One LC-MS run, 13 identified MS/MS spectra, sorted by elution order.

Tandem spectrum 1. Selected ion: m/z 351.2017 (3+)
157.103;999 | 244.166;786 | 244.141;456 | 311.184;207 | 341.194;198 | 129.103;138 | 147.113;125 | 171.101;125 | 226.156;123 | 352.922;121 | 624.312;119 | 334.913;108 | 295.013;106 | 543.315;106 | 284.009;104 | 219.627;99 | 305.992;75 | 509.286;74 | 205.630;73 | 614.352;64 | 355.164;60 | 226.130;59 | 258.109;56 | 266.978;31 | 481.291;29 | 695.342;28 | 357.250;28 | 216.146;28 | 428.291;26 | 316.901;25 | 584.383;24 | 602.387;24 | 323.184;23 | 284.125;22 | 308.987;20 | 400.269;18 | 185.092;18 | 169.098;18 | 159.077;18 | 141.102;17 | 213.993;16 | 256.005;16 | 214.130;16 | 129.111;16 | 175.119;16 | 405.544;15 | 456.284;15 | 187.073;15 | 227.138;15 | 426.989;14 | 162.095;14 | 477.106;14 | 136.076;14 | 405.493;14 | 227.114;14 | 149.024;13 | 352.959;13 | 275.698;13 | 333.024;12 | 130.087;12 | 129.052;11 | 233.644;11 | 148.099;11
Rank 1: RSPPADAIPK
Match confidence: 99%
Alternative assignments: none
Identified fragments: y1-H2O at 129.103; y1-NH3 at 130.087; int(PA-CO) at 141.102; y1 at 147.113; int(AD-CO) at 159.077; b3-H2O 2+ at 162.095; int(PA) at 169.098; b3 2+ at 171.101; int(SP) at 185.092; int(AD) at 187.073; a2 at 216.146; b4 2+ at 219.627; b2-H2O at 226.130; y2-H2O at 226.156; b2-NH3 at 227.114; y2-NH3 at 227.138; b2 at 244.141; y2 at 244.166; int(ADA) at 258.109; int(PAD) at 284.125; b3-H2O at 323.184; b3 at 341.194; int(PADA) at 355.164; y3 at 357.250; y4 at 428.291; a5 at 481.291; b5 at 509.286; y5 at 543.315; y6 at 614.352; b6 at 624.312; b7 at 695.342

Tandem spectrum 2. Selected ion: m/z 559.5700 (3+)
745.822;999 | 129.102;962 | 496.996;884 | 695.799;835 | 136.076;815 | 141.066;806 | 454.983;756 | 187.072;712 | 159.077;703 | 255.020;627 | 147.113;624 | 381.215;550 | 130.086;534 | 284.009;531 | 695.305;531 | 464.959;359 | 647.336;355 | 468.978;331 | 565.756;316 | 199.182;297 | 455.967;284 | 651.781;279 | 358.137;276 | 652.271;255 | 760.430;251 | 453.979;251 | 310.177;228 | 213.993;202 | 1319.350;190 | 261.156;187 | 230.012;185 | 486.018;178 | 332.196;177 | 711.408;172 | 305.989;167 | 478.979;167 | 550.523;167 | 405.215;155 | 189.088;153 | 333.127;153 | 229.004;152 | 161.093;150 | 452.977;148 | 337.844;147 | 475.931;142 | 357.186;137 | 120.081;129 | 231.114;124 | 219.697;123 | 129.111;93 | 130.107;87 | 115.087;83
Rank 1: AN(deam)TSGDFEKDDDAYK
Match confidence: 99%
Alternative assignments: none
Identified fragments: F immonium at 120.081; y1-H2O at 129.102; y1-NH3 at 130.086; y1-H2O 13C at 130.107; Y immonium at 136.076; y1 at 147.113; a2 at 159.077; b2 at 187.072; y2 at 310.177; y3 at 381.215; int(FEK) at 405.215; y9 2+ at 565.756; y11 2+ at 651.781; y13 2+ at 745.822

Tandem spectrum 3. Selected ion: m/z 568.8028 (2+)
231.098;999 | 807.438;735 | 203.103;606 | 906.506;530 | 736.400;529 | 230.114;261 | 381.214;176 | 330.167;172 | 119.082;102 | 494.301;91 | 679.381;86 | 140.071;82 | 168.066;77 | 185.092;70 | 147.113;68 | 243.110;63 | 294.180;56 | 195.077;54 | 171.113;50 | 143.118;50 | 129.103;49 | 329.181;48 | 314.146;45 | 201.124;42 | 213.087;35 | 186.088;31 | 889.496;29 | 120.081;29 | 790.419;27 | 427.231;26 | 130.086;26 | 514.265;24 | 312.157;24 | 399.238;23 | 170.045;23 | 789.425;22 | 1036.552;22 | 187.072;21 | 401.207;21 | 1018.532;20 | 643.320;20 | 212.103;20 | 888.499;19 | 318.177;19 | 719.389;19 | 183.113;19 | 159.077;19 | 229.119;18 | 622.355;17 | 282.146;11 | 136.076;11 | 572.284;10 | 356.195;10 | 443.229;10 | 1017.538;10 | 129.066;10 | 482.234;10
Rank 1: TQ(deam)VAGGQLSFK
Match confidence: 99%
Alternative assignments: none
Identified fragments: F immonium at 120.081; int(AG) at 129.066; y1-H2O at 129.103; y1-NH3 at 130.086; int(VA-CO) at 143.118; y1 at 147.113; int(VA) at 171.113; int(LS-H2O) at 183.113; int(GQ) at 186.088; int(LS) at 201.124; a2 at 203.103; b2-H2O at 213.087; int(Q(deam)V) at 229.119; b2 at 231.098; int(GGQ) at 243.110; y2 at 294.180; b3-H2O at 312.157; int(AGGQ) at 314.146; int(QLS) at 329.181; b3 at 330.167; int(GGQL) at 356.195; y3 at 381.214; b4 at 401.207; y4 at 494.301; y5 at 622.355; y6 at 679.381; y7 at 736.400; y8-H2O at 789.425; y8 at 807.438; y9-H2O at 888.499; y9 at 906.506; y10-H2O at 1017.538; y10-NH3 at 1018.532

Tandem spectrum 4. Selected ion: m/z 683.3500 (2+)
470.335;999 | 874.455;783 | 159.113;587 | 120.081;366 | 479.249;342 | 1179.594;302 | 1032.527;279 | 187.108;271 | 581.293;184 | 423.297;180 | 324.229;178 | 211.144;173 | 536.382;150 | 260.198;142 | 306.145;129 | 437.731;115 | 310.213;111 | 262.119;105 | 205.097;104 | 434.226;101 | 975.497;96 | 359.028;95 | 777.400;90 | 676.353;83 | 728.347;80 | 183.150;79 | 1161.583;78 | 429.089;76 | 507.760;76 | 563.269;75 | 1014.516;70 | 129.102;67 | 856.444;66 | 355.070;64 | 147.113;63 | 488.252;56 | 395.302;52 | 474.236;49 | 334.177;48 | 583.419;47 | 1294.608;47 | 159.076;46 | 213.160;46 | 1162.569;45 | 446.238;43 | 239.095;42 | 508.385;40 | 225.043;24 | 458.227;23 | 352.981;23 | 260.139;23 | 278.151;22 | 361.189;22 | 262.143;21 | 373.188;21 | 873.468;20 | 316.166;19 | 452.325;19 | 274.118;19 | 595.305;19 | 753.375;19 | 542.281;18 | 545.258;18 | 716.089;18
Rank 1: SVFGTPTLETAN(deam)K
Match confidence: 99%
Alternative assignments: none
Identified fragments: F immonium at 120.081; y1-H2O at 129.102; y1 at 147.113; int(GT) at 159.076; a2 at 159.113; b2 at 187.108; int(FG) at 205.097; y2 at 262.143; int(FGT) at 306.145; b3-H2O at 316.166; b3 at 334.177; b4-H2O at 373.188; y4 at 434.226; y8 2+ at 437.731; b5-H2O at 474.236; y9-H2O 2+ at 479.249; y9 2+ at 488.252; y10-H2O 2+ at 507.760; int(PTLET) at 542.281; y5-H2O at 545.258; y5 at 563.269; y11-H2O 2+ at 581.293; y6 at 676.353; y7 at 777.400; y8-H2O at 856.444; y8 at 874.455; y9 at 975.497; y10-H2O at 1014.516; y10 at 1032.527; y11-H2O at 1161.583; y11-NH3 at 1162.569; y11 at 1179.594

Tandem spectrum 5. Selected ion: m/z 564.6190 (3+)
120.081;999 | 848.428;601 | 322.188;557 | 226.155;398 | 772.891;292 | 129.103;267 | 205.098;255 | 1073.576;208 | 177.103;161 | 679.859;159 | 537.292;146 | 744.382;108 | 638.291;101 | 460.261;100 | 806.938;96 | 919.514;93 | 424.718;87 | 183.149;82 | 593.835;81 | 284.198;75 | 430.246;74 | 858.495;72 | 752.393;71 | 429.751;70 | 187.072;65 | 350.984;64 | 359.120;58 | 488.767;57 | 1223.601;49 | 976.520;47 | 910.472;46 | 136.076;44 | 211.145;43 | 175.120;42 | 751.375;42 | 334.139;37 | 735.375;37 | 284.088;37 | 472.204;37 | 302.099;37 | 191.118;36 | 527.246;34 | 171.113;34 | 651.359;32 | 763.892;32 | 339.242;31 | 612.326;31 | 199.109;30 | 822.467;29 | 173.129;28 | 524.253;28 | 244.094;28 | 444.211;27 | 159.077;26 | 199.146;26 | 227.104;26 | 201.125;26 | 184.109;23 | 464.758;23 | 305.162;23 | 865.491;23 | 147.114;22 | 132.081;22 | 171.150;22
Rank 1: FGQ(deam)GDLPKPINSDFR
Match confidence: 99%
Alternative assignments: none
Identified fragments: F immonium at 120.081; int(GQ(deam)-CO) at 159.077; y1 at 175.120; a2 at 177.103; int(LP-CO) at 183.149; int(GQ(deam)) at 187.072; b2 at 205.098; int(LP) at 211.145; int(PK) at 226.155; int(GQ(deam)G) at 244.094; int(Q(deam)GD) at 302.099; y2-NH3 at 305.162; y2 at 322.188; b3 at 334.139; int(LPK) at 339.242; int(GQ(deam)GD) at 359.120; y7 2+ at 424.718; y8 2+ at 488.767; y4 at 524.253; int(PINSD) at 527.246; y9 2+ at 537.292; y10 2+ at 593.835; y5 at 638.291; y12 2+ at 679.859; y13-H2O 2+ at 735.375; y13 2+ at 744.382; y6 at 751.375; y14-H2O 2+ at 763.892; y14 2+ at 772.891; y7 at 848.428; y8 at 976.520; y9 at 1073.576

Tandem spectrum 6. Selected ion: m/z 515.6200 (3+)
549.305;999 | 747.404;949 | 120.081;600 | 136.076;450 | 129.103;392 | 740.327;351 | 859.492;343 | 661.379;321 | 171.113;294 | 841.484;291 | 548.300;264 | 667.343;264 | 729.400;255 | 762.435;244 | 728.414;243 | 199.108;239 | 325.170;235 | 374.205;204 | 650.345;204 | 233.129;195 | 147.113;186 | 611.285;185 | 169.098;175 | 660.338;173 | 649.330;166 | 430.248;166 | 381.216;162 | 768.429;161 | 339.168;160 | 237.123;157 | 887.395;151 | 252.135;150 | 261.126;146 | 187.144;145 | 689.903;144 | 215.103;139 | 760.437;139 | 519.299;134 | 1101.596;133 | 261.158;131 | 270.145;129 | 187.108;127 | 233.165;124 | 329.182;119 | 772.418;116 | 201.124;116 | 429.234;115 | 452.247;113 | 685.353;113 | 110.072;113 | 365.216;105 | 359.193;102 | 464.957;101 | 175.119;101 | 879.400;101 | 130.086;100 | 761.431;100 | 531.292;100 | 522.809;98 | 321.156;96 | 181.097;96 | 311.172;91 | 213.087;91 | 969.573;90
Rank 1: QSLPATSIPTPASFK
Match confidence: 90%
Alternative assignments: none
Identified fragments: F immonium at 120.081; y1-H2O at 129.103; y1-NH3 at 130.086; y1 at 147.113; int(PAT-H2O) at 252.135; int(PAT) at 270.145; b3-H2O at 311.172; b3 at 329.182; y7 2+ at 374.205; y3 at 381.216; y4 at 452.247; y5-H2O at 531.292; y5 at 549.305; y6 at 650.345; b7-H2O at 667.343; b7 at 685.353; y7-H2O at 729.400; y7 at 747.404; y11-H2O at 1101.596
Likely co-fragmented peptide: SGFEDMFAK, charge 2, m/z 516.23; its peaks: y3 at 365.216; y5 at 611.285; y6 at 740.327; y7 at 887.395

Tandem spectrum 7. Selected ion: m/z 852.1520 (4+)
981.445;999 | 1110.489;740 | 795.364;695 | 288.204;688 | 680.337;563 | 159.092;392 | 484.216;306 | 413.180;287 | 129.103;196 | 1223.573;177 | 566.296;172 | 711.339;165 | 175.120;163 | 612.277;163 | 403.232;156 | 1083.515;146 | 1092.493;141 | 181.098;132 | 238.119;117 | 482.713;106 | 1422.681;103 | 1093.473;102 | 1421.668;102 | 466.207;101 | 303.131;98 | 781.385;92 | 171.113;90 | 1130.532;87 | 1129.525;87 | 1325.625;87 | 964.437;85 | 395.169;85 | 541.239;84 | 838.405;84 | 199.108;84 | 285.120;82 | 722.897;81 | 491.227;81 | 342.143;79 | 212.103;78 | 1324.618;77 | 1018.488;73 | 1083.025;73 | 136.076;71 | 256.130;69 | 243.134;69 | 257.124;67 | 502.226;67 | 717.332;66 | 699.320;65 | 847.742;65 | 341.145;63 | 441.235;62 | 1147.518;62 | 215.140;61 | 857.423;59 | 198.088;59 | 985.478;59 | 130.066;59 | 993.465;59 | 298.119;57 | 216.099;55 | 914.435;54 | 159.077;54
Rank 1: GSGTGAAGASDTTIKPNPENTGPTLEWDNYDLR
Match confidence: 90%
Alternative assignments: none
Identified fragments: Y immonium at 136.076; int(GT) at 159.077; W immonium at 159.092; int(PT-CO) at 171.113; y1 at 175.120; int(PT-H2O) at 181.098; int(NT-H2O) at 198.088; int(PT) at 199.108; int(PN) at 212.103; int(TI) at 215.140; int(NT) at 216.099; int(TGP-H2O) at 238.119; int(LE) at 243.134; int(TGP) at 256.130; int(GAAG) at 257.124; b4-H2O at 285.120; y2 at 288.204; b4 at 303.131; int(NPE) at 341.145; b5-H2O at 342.143; y3 at 403.232; b6-H2O at 413.180; int(PTLE) at 441.235; y7-NH3 2+ at 482.713; b7-H2O at 484.216; y7 2+ at 491.227; b7 at 502.226; b8-H2O at 541.239; y4 at 566.296; y5 at 680.337; y11 2+ at 711.339; y6 at 795.364; y7 at 981.445; y8 at 1110.489; b14 at 1147.518; y9 at 1223.573; y10 at 1324.618; y10 13C at 1325.625; y11 at 1421.668; y11 13C at 1422.681

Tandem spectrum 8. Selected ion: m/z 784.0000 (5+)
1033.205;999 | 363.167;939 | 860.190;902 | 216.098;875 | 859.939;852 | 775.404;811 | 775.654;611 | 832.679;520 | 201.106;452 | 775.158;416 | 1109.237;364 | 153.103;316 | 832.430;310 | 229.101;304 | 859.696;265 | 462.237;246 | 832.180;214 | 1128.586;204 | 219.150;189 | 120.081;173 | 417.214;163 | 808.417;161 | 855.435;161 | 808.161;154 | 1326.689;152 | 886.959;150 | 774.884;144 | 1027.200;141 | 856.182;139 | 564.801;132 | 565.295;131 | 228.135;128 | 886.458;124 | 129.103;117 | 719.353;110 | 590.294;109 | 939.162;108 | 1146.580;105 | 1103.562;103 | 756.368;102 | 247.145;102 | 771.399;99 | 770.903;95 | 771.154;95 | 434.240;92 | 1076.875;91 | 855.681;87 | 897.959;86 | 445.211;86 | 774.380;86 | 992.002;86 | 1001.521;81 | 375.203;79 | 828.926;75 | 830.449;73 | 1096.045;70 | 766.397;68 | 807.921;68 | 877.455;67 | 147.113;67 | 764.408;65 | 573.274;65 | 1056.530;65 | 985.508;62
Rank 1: TNFVQPMPGEGLRPSLPTQAHTTQPTPFKFNSNFK picked at isotope +1
Match confidence: 90%
Alternative assignments: none
Identified fragments: F immonium at 120.081; y1-H2O at 129.103; y1 at 147.113; b2 at 216.098; b3 at 363.167; int(FVQ) at 375.203; a4 at 434.240; b4-NH3 at 445.211; b4 at 462.237; y9 2+ at 564.801; b5-NH3 at 573.274; b5 at 590.294; y6 at 756.368; y14 2+ at 828.926; y28 3+ at 1033.205; y29 3+ at 1076.875; y19 2+ at 1096.045; y30 3+ at 1109.237; y9 at 1128.586; y11 at 1326.689

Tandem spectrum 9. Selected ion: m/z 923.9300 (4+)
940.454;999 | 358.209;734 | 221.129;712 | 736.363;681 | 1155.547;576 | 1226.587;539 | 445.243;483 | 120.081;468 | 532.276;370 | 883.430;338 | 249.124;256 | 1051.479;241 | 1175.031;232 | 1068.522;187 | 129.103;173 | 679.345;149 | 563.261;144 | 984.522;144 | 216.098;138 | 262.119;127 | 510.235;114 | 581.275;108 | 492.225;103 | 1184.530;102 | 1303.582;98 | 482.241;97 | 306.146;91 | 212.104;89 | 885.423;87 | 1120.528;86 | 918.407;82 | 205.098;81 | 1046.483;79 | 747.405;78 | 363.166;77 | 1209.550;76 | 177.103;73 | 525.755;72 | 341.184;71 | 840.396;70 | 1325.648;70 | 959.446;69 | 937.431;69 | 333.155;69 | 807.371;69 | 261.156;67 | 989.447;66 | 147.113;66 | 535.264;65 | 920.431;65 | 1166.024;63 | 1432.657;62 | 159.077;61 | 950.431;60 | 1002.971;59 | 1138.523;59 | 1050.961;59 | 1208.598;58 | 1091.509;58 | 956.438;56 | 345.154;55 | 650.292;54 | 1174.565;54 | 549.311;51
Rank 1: TFGGFASSSFGEQKPTGTFSSGGGSVASQGFGFSSPNK picked at isotope +1
Match confidence: 85%
Alternative assignments: none
Identified fragments: F immonium at 120.081; y1-H2O at 129.103; y1 at 147.113; int(AS) at 159.077; int(FG-CO) at 177.103; int(FG) at 205.098; int(PN) at 212.104; int(SQ) at 216.098; a2 at 221.129; b2 at 249.124; y2 at 261.156; int(FGG) at 262.119; b3 at 306.146; int(QGF) at 333.155; y3-NH3 at 341.184; b4-H2O at 345.154; y3 at 358.209; b4 at 363.166; y4 at 445.243; a5 at 482.241; b5-H2O at 492.225; b5 at 510.235; y10-H2O 2+ at 525.755; y5 at 532.276; b6-H2O at 563.261; b6 at 581.275; b7-H2O at 650.292; y6 at 679.345; y7 at 736.363; y8 at 883.430; b18-H2O 2+ at 885.423; y9 at 940.454; b19-NH3 2+ at 959.446; b10 at 989.447; b20-NH3 2+ at 1002.971; b21-NH3 2+ at 1046.483; y10-NH3 at 1051.479; y10 at 1068.522; y11-NH3 at 1138.523; y11 at 1155.547; b25-H2O 2+ at 1175.031; y12-NH3 at 1209.550; y12 at 1226.587; b13 at 1303.582; y13 at 1325.648

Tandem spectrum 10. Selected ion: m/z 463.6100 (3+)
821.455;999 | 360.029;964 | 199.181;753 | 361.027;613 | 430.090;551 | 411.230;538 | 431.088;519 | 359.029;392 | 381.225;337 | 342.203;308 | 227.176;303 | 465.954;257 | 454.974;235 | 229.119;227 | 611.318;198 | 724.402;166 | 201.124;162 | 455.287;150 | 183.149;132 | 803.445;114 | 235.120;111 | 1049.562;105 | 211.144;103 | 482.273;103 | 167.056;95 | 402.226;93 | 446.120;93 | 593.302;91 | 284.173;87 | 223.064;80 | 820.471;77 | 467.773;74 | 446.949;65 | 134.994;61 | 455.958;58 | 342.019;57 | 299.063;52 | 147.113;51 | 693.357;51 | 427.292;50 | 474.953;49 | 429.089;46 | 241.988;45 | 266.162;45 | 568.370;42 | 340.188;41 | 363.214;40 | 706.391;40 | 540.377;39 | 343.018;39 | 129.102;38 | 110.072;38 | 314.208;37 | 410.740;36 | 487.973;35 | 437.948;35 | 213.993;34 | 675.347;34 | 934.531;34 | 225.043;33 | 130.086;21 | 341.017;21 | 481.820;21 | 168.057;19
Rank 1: LLLDIPLQ(deam)TPHK
Match confidence: 99%
Alternative assignments: none
Identified fragments: H immonium at 110.072; y1-H2O at 129.102; y1-NH3 at 130.086; y1 at 147.113; int(IP-CO) at 183.149; a2 at 199.181; int(LD-CO) at 201.124; int(IP) at 211.144; b2 at 227.176; int(LD) at 229.119; int(PH) at 235.120; y2-H2O at 266.162; y2 at 284.173; int(PLQ(deam)) at 340.188; int(LLD) at 342.203; y3-H2O at 363.214; y3 at 381.225; y7-H2O 2+ at 402.226; y7 2+ at 411.230; a4 at 427.292; b4 at 455.287; y8 2+ at 467.773; y4 at 482.273; a5 at 540.377; b5 at 568.370; y5-H2O at 593.302; y5 at 611.318; int(PLQ(deam)TPH) at 675.347; y6-H2O at 706.391; y6 at 724.402; y7-H2O at 803.445; y7 at 821.455; y8 at 934.531; y9 at 1049.562

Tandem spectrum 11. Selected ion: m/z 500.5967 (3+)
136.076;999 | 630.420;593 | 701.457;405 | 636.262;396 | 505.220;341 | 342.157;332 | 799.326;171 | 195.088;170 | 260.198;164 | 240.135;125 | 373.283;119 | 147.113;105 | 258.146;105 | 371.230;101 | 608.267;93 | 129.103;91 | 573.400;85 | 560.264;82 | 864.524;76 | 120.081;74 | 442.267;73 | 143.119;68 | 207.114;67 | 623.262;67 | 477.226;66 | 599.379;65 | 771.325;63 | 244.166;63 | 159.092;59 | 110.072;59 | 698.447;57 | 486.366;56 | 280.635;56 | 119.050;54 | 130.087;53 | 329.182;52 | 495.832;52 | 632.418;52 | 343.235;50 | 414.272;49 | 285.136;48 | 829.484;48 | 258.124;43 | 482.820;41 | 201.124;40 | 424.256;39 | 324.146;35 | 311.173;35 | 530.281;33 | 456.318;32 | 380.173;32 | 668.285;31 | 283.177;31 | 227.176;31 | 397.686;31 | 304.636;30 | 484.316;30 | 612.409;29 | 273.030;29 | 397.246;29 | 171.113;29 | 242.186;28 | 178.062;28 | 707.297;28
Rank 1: GHFYMYAGSLLLK
Match confidence: 99%
Alternative assignments: none
Identified fragments: H immonium at 110.072; F immonium at 120.081; y1-H2O at 129.103; y1-NH3 at 130.087; Y immonium at 136.076; y1 at 147.113; b2 at 195.088; int(SL) at 201.124; int(LL) at 227.176; int(GSL-H2O) at 240.135; y2-H2O at 242.186; int(GSL) at 258.146; y2 at 260.198; int(HF) at 285.136; b3-H2O at 324.146; int(AGSL) at 329.182; b3 at 342.157; int(GSLL) at 371.230; y3 at 373.283; y8-NH3 2+ at 424.256; a4 at 477.226; y4 at 486.366; b4 at 505.220; y5 at 573.400; a5 at 608.267; y6-H2O at 612.409; y6 at 630.420; b5 at 636.262; y7 at 701.457; b6 at 799.326; y8 at 864.524

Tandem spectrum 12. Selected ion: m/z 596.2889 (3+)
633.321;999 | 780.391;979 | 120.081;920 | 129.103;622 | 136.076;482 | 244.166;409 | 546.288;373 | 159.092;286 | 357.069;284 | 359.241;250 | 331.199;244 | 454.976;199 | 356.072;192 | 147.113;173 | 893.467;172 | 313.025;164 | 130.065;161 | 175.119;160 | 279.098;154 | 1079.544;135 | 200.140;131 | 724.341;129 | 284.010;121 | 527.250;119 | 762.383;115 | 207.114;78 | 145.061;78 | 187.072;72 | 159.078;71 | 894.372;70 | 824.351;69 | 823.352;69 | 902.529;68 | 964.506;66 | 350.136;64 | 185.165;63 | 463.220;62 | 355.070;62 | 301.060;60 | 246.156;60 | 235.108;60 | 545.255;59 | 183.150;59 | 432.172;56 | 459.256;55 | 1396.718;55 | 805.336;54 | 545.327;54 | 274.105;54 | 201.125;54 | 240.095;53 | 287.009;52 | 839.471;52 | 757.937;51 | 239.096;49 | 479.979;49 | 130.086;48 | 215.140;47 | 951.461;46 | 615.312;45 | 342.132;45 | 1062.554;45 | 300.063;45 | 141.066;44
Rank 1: SGQ(deam)SALYDALFSSQSPK
Match confidence: 99%
Alternative assignments: none
Identified fragments: F immonium at 120.081; y1-H2O at 129.103; y1-NH3 at 130.086; Y immonium at 136.076; int(SA-H2O) at 141.066; b2 at 145.061; y1 at 147.113; int(SA) at 159.078; int(GQ(deam)) at 187.072; int(FS-CO) at 207.114; int(FS) at 235.108; y2 at 244.166; b3 at 274.105; int(YD) at 279.098; y3 at 331.199; int(YDA) at 350.136; b5 at 432.172; y4 at 459.256; int(ALYD) at 463.220; b6-H2O at 527.250; b6 at 545.255; y5 at 546.288; y6-H2O at 615.312; y6 at 633.321; y7-H2O at 762.383; y7 at 780.391; b8-H2O at 805.336; b8 at 823.352; b8 13C at 824.351; y8 at 893.467; y9 at 964.506; y10 at 1079.544

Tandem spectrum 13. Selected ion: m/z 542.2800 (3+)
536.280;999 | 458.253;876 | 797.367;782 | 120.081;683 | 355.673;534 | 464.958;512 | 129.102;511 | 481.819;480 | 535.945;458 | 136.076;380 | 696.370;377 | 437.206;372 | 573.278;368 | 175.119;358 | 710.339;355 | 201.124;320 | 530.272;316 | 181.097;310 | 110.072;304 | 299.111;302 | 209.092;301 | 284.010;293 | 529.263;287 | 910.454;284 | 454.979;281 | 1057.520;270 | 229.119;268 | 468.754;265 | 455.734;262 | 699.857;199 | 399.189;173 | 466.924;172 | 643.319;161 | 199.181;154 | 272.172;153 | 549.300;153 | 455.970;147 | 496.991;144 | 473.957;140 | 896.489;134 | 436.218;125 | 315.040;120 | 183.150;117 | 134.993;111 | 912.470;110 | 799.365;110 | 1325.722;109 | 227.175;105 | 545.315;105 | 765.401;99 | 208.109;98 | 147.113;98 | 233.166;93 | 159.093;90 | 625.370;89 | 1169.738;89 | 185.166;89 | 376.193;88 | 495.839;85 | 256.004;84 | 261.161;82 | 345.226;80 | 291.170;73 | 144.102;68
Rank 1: QPIDIFLSHDWPR picked at isotope +1
Match confidence: 90%
Alternative assignments: none
Identified fragments: H immonium at 110.072; F immonium at 120.081; W immonium at 159.093; y1 at 175.119; int(LS) at 201.124; b2-H2O at 208.109; b2-NH3 at 209.092; int(ID) at 229.119; int(IF-CO) at 233.166; int(IF) at 261.161; y2 at 272.172; y5 2+ at 355.673; y6 2+ at 399.189; b4-H2O at 436.218; b4-NH3 at 437.206; y7 2+ at 455.734; y3 at 458.253; y8 2+ at 529.263; parent-H2O 3+ at 535.945; parent-H2O 3+ 13C at 536.280; b5-H2O at 549.300; y4 at 573.278; y10 2+ at 643.319; b6-H2O at 696.370; y11 2+ at 699.857; y5 at 710.339; y6 at 797.367; b8-H2O at 896.489; y7 at 910.454; y8 at 1057.520

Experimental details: The specimen is from Homo sapiens. Enzyme used for proteolysis: trypsin. The technique used to fragment the peptides was HCD.